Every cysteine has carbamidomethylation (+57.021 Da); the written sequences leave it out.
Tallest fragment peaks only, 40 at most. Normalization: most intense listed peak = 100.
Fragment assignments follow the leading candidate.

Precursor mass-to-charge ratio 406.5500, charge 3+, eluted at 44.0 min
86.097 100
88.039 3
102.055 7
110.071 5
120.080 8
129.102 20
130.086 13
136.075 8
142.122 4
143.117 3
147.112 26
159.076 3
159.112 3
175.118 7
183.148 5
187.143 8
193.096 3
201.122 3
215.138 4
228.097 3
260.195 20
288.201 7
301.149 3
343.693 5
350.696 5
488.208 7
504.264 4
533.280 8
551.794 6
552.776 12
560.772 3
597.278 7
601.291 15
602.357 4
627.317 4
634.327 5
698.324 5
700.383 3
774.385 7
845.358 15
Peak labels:
y1 +K 147.112
y2 +L 260.195
y4 +ED 504.264
y9^2 552.776
b2 +LT 215.138
b5 +RDD 601.291
b5^2 301.149
y1-H2O 129.102
y1-NH3 130.086
a2 187.143
TRDD internal 488.208
L/I immonium 86.097
D immonium 88.039
E immonium 102.055
Candidate peptides:
  LTRDDIEDLK - probable
PTMs: none
Chemical formula: C51H88N14O20
Calculated mass: 1216.6299 Da
Explained intensity: 63%
Cleavages seen: 6 of 9
Order not fixed by the main ion series: R3-D5, E7-D8

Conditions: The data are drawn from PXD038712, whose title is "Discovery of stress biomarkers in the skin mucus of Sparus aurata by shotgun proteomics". This sample is of Sparus aurata origin. Recorded for this sample: material: skin mucus; treatment: hypoxia. Protease used: trypsin. Source instrument: Q Exactive.